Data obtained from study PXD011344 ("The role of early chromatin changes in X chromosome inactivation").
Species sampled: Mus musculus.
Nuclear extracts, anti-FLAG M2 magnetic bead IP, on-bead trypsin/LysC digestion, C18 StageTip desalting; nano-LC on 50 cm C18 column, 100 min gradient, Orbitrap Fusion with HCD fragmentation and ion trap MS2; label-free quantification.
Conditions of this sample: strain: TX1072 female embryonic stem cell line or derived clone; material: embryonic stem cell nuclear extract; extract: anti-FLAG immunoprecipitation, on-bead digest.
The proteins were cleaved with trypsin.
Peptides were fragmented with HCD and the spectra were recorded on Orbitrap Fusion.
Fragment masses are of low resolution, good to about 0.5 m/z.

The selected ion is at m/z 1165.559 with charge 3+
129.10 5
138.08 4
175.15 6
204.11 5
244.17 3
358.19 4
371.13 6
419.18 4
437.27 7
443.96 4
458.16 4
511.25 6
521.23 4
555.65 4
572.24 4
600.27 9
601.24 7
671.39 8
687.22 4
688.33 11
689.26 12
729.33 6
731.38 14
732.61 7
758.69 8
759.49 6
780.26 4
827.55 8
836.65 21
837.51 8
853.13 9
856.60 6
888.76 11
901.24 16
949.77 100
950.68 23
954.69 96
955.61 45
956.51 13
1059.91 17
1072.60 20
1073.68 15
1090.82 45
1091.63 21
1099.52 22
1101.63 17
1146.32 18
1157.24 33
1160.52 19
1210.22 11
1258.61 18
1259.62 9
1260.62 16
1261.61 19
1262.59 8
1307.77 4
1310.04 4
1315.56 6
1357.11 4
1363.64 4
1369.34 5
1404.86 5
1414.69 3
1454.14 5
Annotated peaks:
y1-H2O: 129.10
y2: 244.17
y4: 358.19
y5: 521.23
b9: 688.33
y19-H2O³⁺: 689.26
y7: 731.38
y8-NH3: 827.55
y16²⁺: 901.24
y17²⁺: 949.77
b28³⁺: 954.69
y20²⁺: 1090.82
b14: 1315.56
Peptide call: GGGGGISDSGWQQQPGQPPPHSTWNHLPLYGGPK
Posterior probability: 0.90
Elemental formula: C156H224N46O47
Theoretical neutral mass: 3493.6552 Da
Matched intensity: 37%
From protein: Mitotic deacetylase associated SANT domain protein (Mideas, E9Q2I4)
Location: 113-146
Observed mass: 3493.655 Da